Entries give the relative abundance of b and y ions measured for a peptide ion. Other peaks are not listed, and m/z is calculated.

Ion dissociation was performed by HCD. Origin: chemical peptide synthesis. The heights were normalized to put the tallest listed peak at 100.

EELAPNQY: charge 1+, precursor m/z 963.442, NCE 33
182.08 , 3 "y1"
259.09 , 26 "b2"
310.14 , 30 "y2"
372.18 , 16 "b3"
424.18 , 16 "y3"
443.21 , 3 "b4"
521.24 , 100 "y4"
592.27 , 12 "y5"
782.37 , 2 "b7"

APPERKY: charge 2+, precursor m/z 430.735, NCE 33
169.10 , 10 "b2"
182.08 , 4 "y1"
310.18 , 2 "y2"
346.69 , 10 "y5 2+"
395.22 , 32 "y6 2+"
466.28 , 4 "y3"
595.32 , 4 "y4"
692.37 , 100 "y5"
789.43 , 4 "y6"

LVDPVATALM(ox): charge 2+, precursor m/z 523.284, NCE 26
166.05 , 100 "y1"
213.16 , 22 "b2"
279.14 , 40 "y2"
328.19 , 20 "b3"
350.17 , 23 "y3"
451.22 , 26 "y4"
522.26 , 18 "y5"
524.31 , 7 "b5"
595.34 , 16 "b6"
696.39 , 12 "b7"
718.38 , 19 "y7"
767.43 , 23 "b8"
833.41 , 18 "y8"
880.51 , 13 "b9"

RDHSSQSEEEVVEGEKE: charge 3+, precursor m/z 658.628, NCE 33
148.06 , 5 "y1"
205.10 , 5 "b3 2+"
248.62 , 8 "b4 2+"
272.14 , 9 "b2"
276.16 , 32 "y2"
292.13 , 7 "b5 2+"
345.67 , 3 "y6 2+"
356.16 , 28 "b6 2+"
399.68 , 24 "b7 2+"
405.20 , 5 "y3"
409.19 , 18 "b3"
462.22 , 35 "y4"
464.20 , 30 "b8 2+"
496.23 , 12 "b4"
528.72 , 52 "b9 2+"
583.26 , 20 "b5"
591.26 , 41 "y5"
593.24 , 100 "b10 2+"
642.78 , 26 "b11 2+"
690.33 , 47 "y6"
692.31 , 6 "b12 2+"
711.32 , 23 "b6"
756.83 , 3 "b13 2+"
785.34 , 2 "b14 2+"
789.40 , 22 "y7"
798.35 , 8 "b7"
909.39 , 2 "y16 2+"
918.44 , 17 "y8"
927.39 , 12 "b8"
1047.48 , 14 "y9"
1056.43 , 8 "b9"
1176.53 , 5 "y10"
1185.48 , 14 "b10"
1263.56 , 9 "y11"
1284.55 , 5 "b11"

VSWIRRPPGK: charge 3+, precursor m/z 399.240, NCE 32
147.11 , 1 "y1"
187.11 , 2 "b2"
301.19 , 2 "y3"
398.24 , 4 "y4"
412.27 , 2 "y7 2+"
496.79 , 5 "b8 2+"
505.31 , 14 "y8 2+"
525.30 , 2 "b9 2+"
548.82 , 100 "y9 2+"
554.34 , 2 "y5"

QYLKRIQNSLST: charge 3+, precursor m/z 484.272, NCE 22
120.07 , 65 "y1"
207.10 , 40 "y2"
292.13 , 5 "b2"
566.32 , 23 "b9 2+"
622.86 , 88 "b10 2+"
666.38 , 100 "b11 2+"

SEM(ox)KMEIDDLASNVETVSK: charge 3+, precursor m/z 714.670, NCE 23
217.08 , 8 "b2"
234.14 , 15 "y2"
434.26 , 8 "y4"
490.71 , 8 "b8 2+"
548.22 , 54 "b9 2+"
563.30 , 31 "y5"
604.76 , 38 "b10 2+"
639.31 , 15 "y12 2+"
640.28 , 38 "b11 2+"
662.37 , 15 "y6"
752.30 , 8 "b6"
776.41 , 31 "y7"
790.35 , 15 "b14 2+"
863.45 , 100 "y8"
934.48 , 69 "y9"
963.46 , 8 "y17 2+"
1095.43 , 38 "b9"
1208.52 , 8 "b10"

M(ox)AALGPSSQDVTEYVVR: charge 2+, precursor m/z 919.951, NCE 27
175.12 , 5 "y1"
219.08 , 45 "b2"
274.19 , 7 "y2"
290.12 , 46 "b3"
373.26 , 4 "y3"
403.20 , 14 "b4"
460.22 , 15 "b5"
536.32 , 7 "y4"
690.34 , 25 "y12 2+"
718.85 , 24 "y13 2+"
766.41 , 12 "y6"
775.40 , 14 "y14 2+"
810.92 , 12 "y15 2+"
865.48 , 11 "y7"
980.50 , 12 "y8"
1108.56 , 11 "y9"
1195.60 , 13 "y10"
1282.63 , 7 "y11"
1379.68 , 67 "y12"
1436.70 , 100 "y13"
1549.79 , 30 "y14"
1620.82 , 5 "y15"

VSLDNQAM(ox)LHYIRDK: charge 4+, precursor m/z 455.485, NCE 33
147.11 , 23 "y1"
187.11 , 49 "b2"
262.14 , 5 "y2"
300.19 , 4 "b3"
347.70 , 4 "y5 2+"
415.22 , 31 "b4"
416.23 , 54 "y6 2+"
418.24 , 49 "y3"
472.77 , 25 "y7 2+"
529.26 , 11 "b5"
531.32 , 72 "y4"
546.29 , 57 "y8 2+"
581.81 , 74 "y9 2+"
645.83 , 14 "y10 2+"
694.39 , 100 "y5"
702.86 , 19 "y11 2+"
728.36 , 38 "b7"
760.37 , 32 "y12 2+"
831.45 , 81 "y6"
944.53 , 34 "y7"
1091.57 , 4 "y8"
1162.60 , 4 "y9"

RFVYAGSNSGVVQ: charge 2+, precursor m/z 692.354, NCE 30
147.08 , 100 "y1"
246.14 , 84 "y2"
304.18 , 1 "b2"
345.21 , 1 "y3"
403.25 , 8 "b3"
448.22 , 2 "b8 2+"
489.27 , 1 "y5"
491.74 , 7 "b9 2+"
520.25 , 6 "b10 2+"
566.31 , 8 "b4"
569.79 , 5 "b11 2+"
637.35 , 9 "b5"
694.37 , 4 "b6"
781.40 , 5 "b7"
818.40 , 1 "y9"
895.44 , 7 "b8"
982.47 , 6 "b9"
1039.50 , 43 "b10"
1138.56 , 72 "b11"
1237.63 , 35 "b12"